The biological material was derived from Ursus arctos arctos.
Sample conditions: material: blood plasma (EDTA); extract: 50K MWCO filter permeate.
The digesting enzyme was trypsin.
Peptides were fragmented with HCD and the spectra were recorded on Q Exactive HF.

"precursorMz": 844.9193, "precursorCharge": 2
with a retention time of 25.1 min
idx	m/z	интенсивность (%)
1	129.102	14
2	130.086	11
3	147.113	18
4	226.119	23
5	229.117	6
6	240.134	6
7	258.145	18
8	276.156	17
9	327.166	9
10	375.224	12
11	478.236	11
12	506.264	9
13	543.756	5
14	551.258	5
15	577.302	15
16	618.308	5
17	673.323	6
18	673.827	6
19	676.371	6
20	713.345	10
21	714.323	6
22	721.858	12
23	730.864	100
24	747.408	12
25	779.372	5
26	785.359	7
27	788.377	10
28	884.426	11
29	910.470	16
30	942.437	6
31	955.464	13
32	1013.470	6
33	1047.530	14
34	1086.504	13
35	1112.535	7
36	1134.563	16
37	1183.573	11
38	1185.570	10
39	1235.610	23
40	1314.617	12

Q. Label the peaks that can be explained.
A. 147.113 y1; 276.156 y2; 375.224 y3; 506.264 y4; 577.302 y5; 676.371 y6; 747.408 y7; 910.470 y8; 1047.530 y9; 1134.563 y10; 1235.610 y11; 618.308 y11^2; 730.864 y13^2; 788.377 y14^2; 229.117 b2; 779.372 b7; 942.437 b8; 1013.470 b9; 1112.535 b10; 1183.573 b11; 1314.617 b12; 129.102 y1-H2O; 130.086 y1-NH3; 258.145 y2-H2O; 673.827 y12-NH3^2; 721.858 y13-H2O^2; 226.119 internal PQ; 327.166 internal PQT; 551.258 internal PQTSH; 714.323 internal PQTSHY

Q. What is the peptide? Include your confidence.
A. IDPQTSHYAVAMVEK (confident, 99%)

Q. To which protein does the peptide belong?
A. Transferrin-like domain-containing protein (A0A452RUH2, Ursus americanus), residues 44 to 58; the same sequence is also encoded elsewhere (other genes: 3).